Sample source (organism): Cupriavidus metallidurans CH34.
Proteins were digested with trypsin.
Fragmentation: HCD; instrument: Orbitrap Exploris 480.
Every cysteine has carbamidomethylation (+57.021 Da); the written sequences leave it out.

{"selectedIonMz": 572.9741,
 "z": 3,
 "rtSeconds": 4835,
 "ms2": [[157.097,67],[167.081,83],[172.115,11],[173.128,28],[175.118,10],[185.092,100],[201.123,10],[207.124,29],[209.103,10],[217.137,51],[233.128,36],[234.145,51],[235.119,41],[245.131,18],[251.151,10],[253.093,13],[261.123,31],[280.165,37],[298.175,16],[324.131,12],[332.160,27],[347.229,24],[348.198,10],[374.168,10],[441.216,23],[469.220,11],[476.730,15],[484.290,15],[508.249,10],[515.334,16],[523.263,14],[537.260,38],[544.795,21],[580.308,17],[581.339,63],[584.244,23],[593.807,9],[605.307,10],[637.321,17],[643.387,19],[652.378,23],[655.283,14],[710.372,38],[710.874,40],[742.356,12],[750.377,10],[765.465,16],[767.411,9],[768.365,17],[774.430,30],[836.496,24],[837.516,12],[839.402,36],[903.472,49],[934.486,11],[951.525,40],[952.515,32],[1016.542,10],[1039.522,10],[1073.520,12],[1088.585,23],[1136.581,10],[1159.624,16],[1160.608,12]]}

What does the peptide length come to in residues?
16 residues in total.

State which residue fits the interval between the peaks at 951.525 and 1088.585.
Spacing 137.060 -> histidine (H), residue mass 137.059.

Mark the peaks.
y2 (234.145), y3 (347.229), y4 (484.290), y5 (581.339), y6 (652.378), y7 (765.465), y8 (836.496), y9 (951.525), y10 (1088.585), y10^2+ (544.795), y11 (1159.624), y11^2+ (580.308), y13^2+ (710.372), b2 (185.092), b3 (298.175), b8^2+ (441.216), b9^2+ (476.730), b11 (1136.581), b2-18 (167.081), b3-18 (280.165), a2 (157.097), internal SL-28 (173.128), internal SL (201.123), internal PH-28 (207.124), internal AH (209.103), internal PY-28 (233.128), internal PH (235.119), internal HI (251.151), internal HD (253.093), internal PY (261.123), internal AHD (324.131), internal PYA (332.160), internal PYAH (469.220), internal PYAHD (584.244), internal PYAHDA (655.283), y13^2+ M+1 (710.874)

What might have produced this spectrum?
PSLPYAHDALAPHISK
P(correct): 99%

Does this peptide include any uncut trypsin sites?
None.

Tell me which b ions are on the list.
b2, b3, b8, b9 and b11.